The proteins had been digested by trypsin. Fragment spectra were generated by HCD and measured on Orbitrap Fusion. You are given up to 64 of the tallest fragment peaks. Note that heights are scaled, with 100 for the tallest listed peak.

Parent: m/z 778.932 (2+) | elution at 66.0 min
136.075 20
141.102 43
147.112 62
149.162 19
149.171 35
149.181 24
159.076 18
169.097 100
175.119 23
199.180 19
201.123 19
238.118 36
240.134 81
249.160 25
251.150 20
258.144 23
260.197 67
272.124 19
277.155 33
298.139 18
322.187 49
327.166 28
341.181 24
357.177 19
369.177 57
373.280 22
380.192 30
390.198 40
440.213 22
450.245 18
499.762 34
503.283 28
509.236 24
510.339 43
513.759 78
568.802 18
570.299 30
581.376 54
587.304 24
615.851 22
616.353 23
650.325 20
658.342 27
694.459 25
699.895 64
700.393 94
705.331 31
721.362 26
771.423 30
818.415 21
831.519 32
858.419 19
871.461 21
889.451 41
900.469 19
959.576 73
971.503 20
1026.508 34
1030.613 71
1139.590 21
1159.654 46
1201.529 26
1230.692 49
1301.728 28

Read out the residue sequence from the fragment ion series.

For the precursor at m/z 778.932 in charge state 2+, the neutral mass is 1555.849 Da.

y ladder (C-terminus first), start = water + proton (19.018):
y1 147.112: +128.094 = K
y2 260.197: +113.085 = L/I
y3 373.280: +113.083 = L/I
y4 510.339: +137.059 = H
y5 581.376: +71.037 = A
y6 694.459: +113.083 = L/I
y7 831.519: +137.060 = H
y? 959.576: +128.057 = a gap that could be Q, or A + G
y? 1030.613: +71.037 = A
y? 1159.654: +129.041 = E
y? 1230.692: +71.038 = A
y? 1301.728: +71.036 = A
From the last y ion to the whole peptide (MH+): 255.13 = a gap, not read here

The b-ion series, read from the N-terminus, with a start of 1.007 (one proton):
b2 159.076: +158.069 = a gap that could be A + S, or G + T
b4 327.166: +168.090 = a gap that could be A + P

Joining the ladders at b 159.076 and y 1301.728: 97.06 = P

Putting the steps together: <gap 158.069>PAAEA<gap 128.057>HLAHLLK. This is not a full sequence. Any L could be I.

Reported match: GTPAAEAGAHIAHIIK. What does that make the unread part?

158.069 = GT (calculated 158.069)
128.057 = GA (calculated 128.059)
Its calculated mass is 1555.847 Da, and the precursor gives 1555.849.

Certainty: secure
Peak identities:
y14++ isotope 700.393
int PAA 240.134
y9 959.576
y10 1030.613
y2 260.197
y14++ 699.895
y1 147.112
int PAAE 369.177
y5 581.376
y12 1230.692
int AHI 322.187
y11 1159.654
y4 510.339
b3-H2O 238.118
y7 831.519
b5-H2O 380.192
b4 327.166
y13 1301.728
y6 694.459
b6-H2O 509.236
int TPAA 341.181
y12++ isotope 616.353
y12++ 615.851
y3 373.280
int PAAEA 440.213
int AAE 272.124
b2 159.076